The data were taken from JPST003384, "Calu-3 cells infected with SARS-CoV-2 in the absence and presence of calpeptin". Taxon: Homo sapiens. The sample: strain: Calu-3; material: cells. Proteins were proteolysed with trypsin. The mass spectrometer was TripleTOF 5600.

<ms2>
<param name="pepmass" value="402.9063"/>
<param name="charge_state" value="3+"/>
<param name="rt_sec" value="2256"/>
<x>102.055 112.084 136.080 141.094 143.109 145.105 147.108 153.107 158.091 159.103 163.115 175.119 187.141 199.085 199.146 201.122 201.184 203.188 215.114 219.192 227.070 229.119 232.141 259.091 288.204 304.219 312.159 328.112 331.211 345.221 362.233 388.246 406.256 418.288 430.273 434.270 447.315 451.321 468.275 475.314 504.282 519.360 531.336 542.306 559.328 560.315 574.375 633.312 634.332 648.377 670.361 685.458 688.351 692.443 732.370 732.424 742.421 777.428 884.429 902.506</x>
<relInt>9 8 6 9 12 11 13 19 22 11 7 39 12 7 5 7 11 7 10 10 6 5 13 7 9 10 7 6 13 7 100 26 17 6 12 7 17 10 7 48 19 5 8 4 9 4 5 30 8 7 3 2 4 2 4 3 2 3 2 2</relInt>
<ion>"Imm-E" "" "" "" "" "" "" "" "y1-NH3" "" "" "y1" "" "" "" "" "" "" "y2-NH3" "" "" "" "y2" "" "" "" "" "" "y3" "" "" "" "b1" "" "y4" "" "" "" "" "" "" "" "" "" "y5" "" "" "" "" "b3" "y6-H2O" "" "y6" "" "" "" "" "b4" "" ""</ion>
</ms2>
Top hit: [+304.2054]-TIEEVVGR (confident)
Monoisotopic mass: 1205.6923 Da
Bond coverage: 7 of 7